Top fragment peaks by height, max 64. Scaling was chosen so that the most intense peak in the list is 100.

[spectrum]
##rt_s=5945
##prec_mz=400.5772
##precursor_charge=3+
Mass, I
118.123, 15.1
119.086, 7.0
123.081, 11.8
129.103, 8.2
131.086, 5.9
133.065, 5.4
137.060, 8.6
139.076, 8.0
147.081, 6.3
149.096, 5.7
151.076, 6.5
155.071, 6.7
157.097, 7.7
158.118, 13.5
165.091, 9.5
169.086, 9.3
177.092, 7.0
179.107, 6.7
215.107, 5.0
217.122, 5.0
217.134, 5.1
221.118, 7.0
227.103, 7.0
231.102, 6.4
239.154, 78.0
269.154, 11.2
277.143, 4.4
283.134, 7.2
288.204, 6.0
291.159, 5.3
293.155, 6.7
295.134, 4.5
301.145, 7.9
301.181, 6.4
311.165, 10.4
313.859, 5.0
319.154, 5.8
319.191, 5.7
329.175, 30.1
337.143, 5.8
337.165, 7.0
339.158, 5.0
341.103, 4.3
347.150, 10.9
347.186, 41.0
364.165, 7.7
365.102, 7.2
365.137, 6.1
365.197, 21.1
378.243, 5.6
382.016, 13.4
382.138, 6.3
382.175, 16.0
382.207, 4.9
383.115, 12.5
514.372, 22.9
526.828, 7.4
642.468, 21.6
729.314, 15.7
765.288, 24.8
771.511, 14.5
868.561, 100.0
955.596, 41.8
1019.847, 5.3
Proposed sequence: FPSPEKLLRL
Probability correct: 99%
Error: +2.0 ppm | Cleavages seen: 7 of 9 | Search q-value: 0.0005 | Protein's organism: Homo sapiens
Peak labels:
  868.561 y7
  955.596 y8
  514.372 y4
  642.468 y5
  771.511 y6
  526.828 y9(2+)
  288.204 y2
  217.134 a2

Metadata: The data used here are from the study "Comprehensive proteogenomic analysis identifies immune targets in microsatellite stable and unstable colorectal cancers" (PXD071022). The sample under study is from Homo sapiens. The sample: material: primary tumor tissue (rectum); clinical group: rectum adenocarcinoma; extract: HLA class I peptides (W6/32 immunoprecipitation). Digestion protocol: none (no protease). Measurements were performed with Orbitrap Ascend as the instrument.